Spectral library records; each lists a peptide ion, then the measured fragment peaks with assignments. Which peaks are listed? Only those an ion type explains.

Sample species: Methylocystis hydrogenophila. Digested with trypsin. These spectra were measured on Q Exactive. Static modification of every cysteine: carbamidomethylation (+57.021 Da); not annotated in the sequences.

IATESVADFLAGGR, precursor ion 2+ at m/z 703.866
[
#1 '806.416': 9999 <y8>
#2 '992.515': 7157 <y10>
#3 '735.379': 3769 <y7>
#4 '185.129': 3676 <b2>
#5 '1222.606': 3430 <y12>
#6 '620.355': 3330 <y6>
#7 '120.081': 3098 <imm(F)>
#8 '905.482': 3039 <y9>
#9 '157.134': 2695 <a2>
#10 '231.097': 2422 <internal TE>
#11 '175.119': 2330 <y1>
#12 '1121.562': 2281 <y11>
#13 '360.199': 1731 <y4>
#14 '203.102': 1719 <internal TE-CO>
#15 '289.164': 1485 <y3>
#16 '286.177': 1379 <b3>
#17 '173.092': 1212 <internal AT>
#18 '473.283': 1002 <y5>
#19 '484.240': 905 <b5-H2O>
#20 '268.165': 902 <b3-H2O>
#21 '102.055': 832 <imm(E)>
]
Assignment confidence: 0.99

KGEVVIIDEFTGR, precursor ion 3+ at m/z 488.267
[
#1 '724.325': 9999 <y6>
#2 '626.387': 9159 <b6>
#3 '513.303': 6699 <b5>
#4 '480.256': 6069 <y4>
#5 '609.299': 4770 <y5>
#6 '333.188': 4238 <y3>
#7 '120.081': 3071 <imm(F)>
#8 '837.409': 2824 <y7>
#9 '414.235': 1844 <b4>
#10 '232.140': 1734 <y2>
#11 '598.393': 1629 <a6>
#12 '485.308': 1467 <a5>
#13 '229.118': 1395 <internal EV>
#14 '245.077': 1333 <internal DE>
#15 '854.497': 1236 <b8>
#16 '175.119': 1180 <y1>
#17 '591.287': 1070 <y5-H2O>
#18 '706.315': 1014 <y6-H2O>
#19 '739.471': 978 <b7>
#20 '217.082': 943 <internal DE-CO>
#21 '385.207': 820 <internal GEVV>
#22 '102.055': 756 <imm(E)>
#23 '316.161': 727 <y3-NH3>
#24 '286.140': 707 <internal GEV>
#25 '315.166': 701 <b3>
#26 '158.092': 651 <y1-NH3>
#27 '983.545': 562 <b9>
#28 '201.124': 422 <internal EV-CO>
#29 '495.292': 390 <b5-H2O>
#30 '342.203': 388 <internal IID>
#31 '215.114': 385 <y2-NH3>
#32 '819.400': 376 <y7-H2O>
#33 '249.124': 370 <internal FT>
]
Assignment confidence: 0.99

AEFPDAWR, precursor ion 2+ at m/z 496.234
[
#1 '120.081': 9999 <imm(F)>
#2 '644.315': 9706 <y5>
#3 '201.087': 6869 <b2>
#4 '322.661': 6386 <y5(2+)>
#5 '173.092': 4846 <a2>
#6 '791.382': 3132 <y6>
#7 '432.235': 2976 <y3>
#8 '70.066': 2373 <imm(P)>
#9 '547.262': 1926 <y4>
#10 '396.195': 1571 <y6(2+)>
#11 '175.119': 1488 <y1>
#12 '102.055': 1477 <imm(E)>
#13 '84.045': 522 <imm(E-H2O)>
#14 '627.284': 356 <y5-NH3>
#15 '361.198': 328 <y2>
#16 '213.087': 310 <internal PD>
]
Assignment confidence: 0.99

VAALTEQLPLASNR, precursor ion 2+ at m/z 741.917
[
#1 '657.368': 9999 <y6>
#2 '1128.601': 5497 <y10>
#3 '242.150': 5468 <b3>
#4 '171.113': 3525 <b2>
#5 '1027.553': 3017 <y9>
#6 '770.452': 2981 <y7>
#7 '898.511': 2944 <y8>
#8 '254.150': 1775 <internal LAS-H2O>
#9 '175.119': 1297 <y1>
#10 '1241.677': 1167 <y11>
#11 '215.139': 1158 <internal LT>
#12 '272.159': 1077 <internal LAS>
#13 '376.193': 1061 <y3>
#14 '197.128': 1044 <internal LT-H2O>
#15 '327.238': 1017 <a4>
#16 '143.118': 923 <a2>
#17 '447.232': 754 <y4>
#18 '355.235': 734 <b4>
#19 '472.242': 666 <internal LTEQ>
]
Assignment confidence: 0.99